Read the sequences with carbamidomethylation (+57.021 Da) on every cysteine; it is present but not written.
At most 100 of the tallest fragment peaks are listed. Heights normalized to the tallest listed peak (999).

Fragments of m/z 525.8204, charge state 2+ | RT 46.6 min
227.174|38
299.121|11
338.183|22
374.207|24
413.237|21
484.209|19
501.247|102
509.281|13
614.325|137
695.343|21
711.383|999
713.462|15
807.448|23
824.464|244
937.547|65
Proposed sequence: LLLPLYYR, 99%
Modified residues: none; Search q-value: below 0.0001; Neutral mass: 1049.626 Da
Fragment assignments:
  338.183 y2
  501.247 y3
  614.325 y4
  711.383 y5
  824.464 y6
  937.547 y7
  227.174 b2
  713.462 b6
  807.448 y6-NH3
  374.207 int PLY

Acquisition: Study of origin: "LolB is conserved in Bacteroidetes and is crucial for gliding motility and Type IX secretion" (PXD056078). The sample derives from Flavobacterium johnsoniae. The digest was prepared with trypsin. Which instrument? timsTOF Pro.